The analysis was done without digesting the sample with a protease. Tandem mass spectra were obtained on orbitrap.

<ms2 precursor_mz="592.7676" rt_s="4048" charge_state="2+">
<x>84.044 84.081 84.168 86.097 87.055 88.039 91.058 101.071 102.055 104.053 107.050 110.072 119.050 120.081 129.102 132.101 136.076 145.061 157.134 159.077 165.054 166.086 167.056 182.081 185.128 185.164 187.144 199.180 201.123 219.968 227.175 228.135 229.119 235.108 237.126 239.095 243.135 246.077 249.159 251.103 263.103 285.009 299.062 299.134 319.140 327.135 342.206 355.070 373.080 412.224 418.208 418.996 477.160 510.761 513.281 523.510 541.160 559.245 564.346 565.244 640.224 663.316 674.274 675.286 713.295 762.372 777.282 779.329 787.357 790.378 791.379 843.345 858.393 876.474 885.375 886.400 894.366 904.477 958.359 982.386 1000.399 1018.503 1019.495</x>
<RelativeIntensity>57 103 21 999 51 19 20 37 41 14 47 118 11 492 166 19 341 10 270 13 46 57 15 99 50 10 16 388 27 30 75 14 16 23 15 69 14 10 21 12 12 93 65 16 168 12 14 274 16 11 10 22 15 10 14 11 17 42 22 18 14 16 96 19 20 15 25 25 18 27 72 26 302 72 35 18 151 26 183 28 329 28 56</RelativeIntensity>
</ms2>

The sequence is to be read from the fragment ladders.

Since the precursor at m/z 592.7676 has charge 2+, its neutral mass is 1183.521 Da.

From the C-terminus, the y series, with water plus one proton (19.018) as its origin:
y1 182.081: +163.063 = Y
y2 319.140: +137.059 = H
y3 418.208: +99.068 = V
y4 565.244: +147.036 = M(+15.99)
y ion 958.359: +393.115 = a gap, not read here
Last y -> MH+ (whole peptide): 226.17 = a gap consistent with L/I + L/I

b series, read from the N-terminus, starting from a proton (1.007):
b2 227.175: +226.168 = a gap consistent with L/I + L/I
b3 342.206: +115.031 = D

Given the precursor mass, the b ion at 342.206 and the y ion at 565.244 break bonds that are 278.09 apart: tentatively D + Y, or M + M(+15.99), order unknown

What the steps support is <gap 226.168>D<gap 278.09>M[+15.9949]VHY; they leave the rest open.

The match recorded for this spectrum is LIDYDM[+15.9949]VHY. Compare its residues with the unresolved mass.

- LI: calculated 226.168, observed 226.168
- YD: calculated 278.090, observed 278.09
Total: 1183.522 Da calculated, 1183.521 Da from the precursor.

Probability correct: 0.99
Peak identities: 182.08 is y1 | 319.14 is y2 | 418.21 is y3 | 565.24 is y4 | 958.36 is y7 | 227.18 is b2 | 342.21 is b3 | 894.37 is y7-CH4SO | 199.18 is a2 | 541.16 is internal-DYDM[+15.9949] | 86.10 is imm L/I | 88.04 is imm D | 104.05 is imm M | 110.07 is imm H | 136.08 is imm Y